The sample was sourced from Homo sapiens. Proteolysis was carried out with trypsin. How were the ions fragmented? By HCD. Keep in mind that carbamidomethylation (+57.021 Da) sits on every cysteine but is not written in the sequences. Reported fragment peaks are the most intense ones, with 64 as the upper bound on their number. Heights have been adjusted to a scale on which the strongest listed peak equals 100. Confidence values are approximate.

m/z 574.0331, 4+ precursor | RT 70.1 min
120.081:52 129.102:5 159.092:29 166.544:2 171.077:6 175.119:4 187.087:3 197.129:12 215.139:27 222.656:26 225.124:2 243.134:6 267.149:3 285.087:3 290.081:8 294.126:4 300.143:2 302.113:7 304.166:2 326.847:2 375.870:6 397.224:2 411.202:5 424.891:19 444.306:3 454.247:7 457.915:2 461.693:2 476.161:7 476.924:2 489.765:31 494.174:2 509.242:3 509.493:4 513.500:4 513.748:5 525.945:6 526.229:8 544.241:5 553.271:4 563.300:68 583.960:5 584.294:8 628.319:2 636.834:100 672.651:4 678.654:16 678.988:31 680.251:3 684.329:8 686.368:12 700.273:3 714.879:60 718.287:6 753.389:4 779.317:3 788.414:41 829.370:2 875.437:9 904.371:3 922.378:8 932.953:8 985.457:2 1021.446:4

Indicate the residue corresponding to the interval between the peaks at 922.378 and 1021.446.
The observed gap, 99.068, agrees with the residue mass of valine (V), 99.068.

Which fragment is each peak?
120.081 is imm. F | 159.092 is imm. W | 175.119 is y1 | 222.656 is y3^2 | 302.113 is internal WD | 304.166 is internal FGV | 326.847 is y8^3 | 375.870 is y9^3 | 397.224 is y6^2 | 424.891 is y10^3 | 444.306 is y3 | 454.247 is y7^2 | 457.915 is y11^3 | 476.924 is y12^3 | 489.765 is y8^2 | 525.945 is y13^3 | 563.300 is y9^2 | 628.319 is y10-17^2 | 636.834 is y10^2 | 686.368 is y11^2 | 700.273 is b5-18 | 714.879 is y12^2 | 718.287 is b5 | 788.414 is y13^2 | 904.371 is b7-18 | 922.378 is b7 | 1021.446 is b8

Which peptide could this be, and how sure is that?
[Carbamyl]-EIWDMFGVFFANHPDLRR
Chance of being right: 0.99
Alternative assignments: none

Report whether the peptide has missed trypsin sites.
1 missed: after R17.

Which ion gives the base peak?
mz=636.834; ion=y10^2; description=the last 10 residues (FFANHPDLRR), charge 2+

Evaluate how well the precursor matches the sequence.
Theory gives m/z 574.0297; the error is then +5.9 ppm.